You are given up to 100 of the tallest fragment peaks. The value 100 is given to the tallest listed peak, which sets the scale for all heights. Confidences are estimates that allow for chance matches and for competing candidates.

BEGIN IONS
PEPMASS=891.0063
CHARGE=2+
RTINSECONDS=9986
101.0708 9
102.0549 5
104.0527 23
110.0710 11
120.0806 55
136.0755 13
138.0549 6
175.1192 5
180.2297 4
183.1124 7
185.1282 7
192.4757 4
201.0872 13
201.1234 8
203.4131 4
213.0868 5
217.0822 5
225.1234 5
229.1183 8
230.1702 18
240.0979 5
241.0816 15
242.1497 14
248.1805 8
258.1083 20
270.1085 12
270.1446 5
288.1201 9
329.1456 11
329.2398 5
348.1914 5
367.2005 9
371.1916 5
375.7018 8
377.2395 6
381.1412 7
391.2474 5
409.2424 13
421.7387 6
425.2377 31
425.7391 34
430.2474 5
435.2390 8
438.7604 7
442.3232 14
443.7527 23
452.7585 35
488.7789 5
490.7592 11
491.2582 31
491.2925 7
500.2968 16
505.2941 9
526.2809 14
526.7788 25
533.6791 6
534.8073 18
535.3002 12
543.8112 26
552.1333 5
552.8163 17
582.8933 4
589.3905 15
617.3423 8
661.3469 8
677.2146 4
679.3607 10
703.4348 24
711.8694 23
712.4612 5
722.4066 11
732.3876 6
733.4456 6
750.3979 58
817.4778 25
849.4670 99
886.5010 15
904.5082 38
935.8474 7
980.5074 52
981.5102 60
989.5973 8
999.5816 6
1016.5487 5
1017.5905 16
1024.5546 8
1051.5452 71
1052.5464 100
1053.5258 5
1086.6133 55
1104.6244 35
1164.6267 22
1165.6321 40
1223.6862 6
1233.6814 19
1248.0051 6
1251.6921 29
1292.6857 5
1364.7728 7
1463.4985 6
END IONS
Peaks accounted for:
m/z 329.2398: b1
m/z 442.3232: b2
m/z 589.3905: b3
m/z 703.4348: b4
m/z 817.4778: b5
m/z 904.5082: b6
m/z 1017.5905: b7
m/z 1104.6244: b8
m/z 1251.6921: b9
m/z 1364.7728: b10
m/z 201.0872: y2-H2O
m/z 886.5010: b6-H2O
m/z 999.5816: b7-H2O
m/z 1086.6133: b8-H2O
m/z 1233.6814: b9-H2O
m/z 989.5973: a7
m/z 348.1914: LSF internal
m/z 102.0549: imm(E)
m/z 120.0806: imm(F)
m/z 230.1702: cleaved tag
Matches:
  (tmt)-VLFNNSLSFIVVEA: 99%
Modified residues: a TMT 6/10/11-plex tag on the N-terminus; Calculated monoisotopic mass: 1779.9974 Da; Bonds covered: 10 of 13; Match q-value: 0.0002; Protein match: Histamine N-methyltransferase (HNMT, A0ABI7YUR2); Organism: Felis catus; Observed mass: 1779.998 Da; Order not fixed by the main ion series: V11-A14

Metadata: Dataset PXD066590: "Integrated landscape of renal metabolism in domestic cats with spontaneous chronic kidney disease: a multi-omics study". Sample origin: Felis catus. Sample conditions: material: kidney medulla. Protease for the digest: trypsin. The instrument was Orbitrap Fusion Lumos.